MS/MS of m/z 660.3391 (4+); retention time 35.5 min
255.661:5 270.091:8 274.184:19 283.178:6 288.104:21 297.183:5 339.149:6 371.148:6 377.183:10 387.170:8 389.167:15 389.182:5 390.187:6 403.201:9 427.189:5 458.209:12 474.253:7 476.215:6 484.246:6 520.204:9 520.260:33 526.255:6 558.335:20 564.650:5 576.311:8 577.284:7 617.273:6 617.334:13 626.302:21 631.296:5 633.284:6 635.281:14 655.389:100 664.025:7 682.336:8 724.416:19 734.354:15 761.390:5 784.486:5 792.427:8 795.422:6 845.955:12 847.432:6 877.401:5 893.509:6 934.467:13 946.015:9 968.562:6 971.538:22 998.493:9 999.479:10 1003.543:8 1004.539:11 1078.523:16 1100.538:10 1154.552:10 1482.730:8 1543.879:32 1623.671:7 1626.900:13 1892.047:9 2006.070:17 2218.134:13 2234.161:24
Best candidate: MSSVDIDTVM(+15.99)PHDLINAKPAAAAVR
Certainty: fairly confident, 90%
Chemical formula: C112H188N32O37S2
Bonds covered: 10 of 24
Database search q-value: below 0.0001
Source protein: DNA-directed RNA polymerase subunit beta (rpoB, B8GZW7)
Fragment annotation: 274.184 -> y2+ | 558.335 -> y6+ | 655.389 -> y7+ | 968.562 -> y10+ | 1543.879 -> y15+ | 845.955 -> y16++ | 946.015 -> y18++ | 2006.070 -> y19+ | 1003.543 -> y19++ | 2234.161 -> y21+ | 520.204 -> b5+ | 633.284 -> b6+ | 1626.900 -> y16-CH4SO+ | 288.104 -> b3-H2O+ | 387.170 -> b4-H2O+ | 389.167 -> internal-SSVD | 576.311 -> internal-PHDLI

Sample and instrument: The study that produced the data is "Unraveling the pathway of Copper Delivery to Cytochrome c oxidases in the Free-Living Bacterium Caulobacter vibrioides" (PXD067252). The sample material stems from Caulobacter vibrioides NA1000. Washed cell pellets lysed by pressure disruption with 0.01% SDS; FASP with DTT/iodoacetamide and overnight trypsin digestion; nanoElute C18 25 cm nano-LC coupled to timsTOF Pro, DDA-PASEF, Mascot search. Sample details: strain: NA1000; material: whole cells. Digestion enzyme: trypsin. Acquired on timsTOF Pro.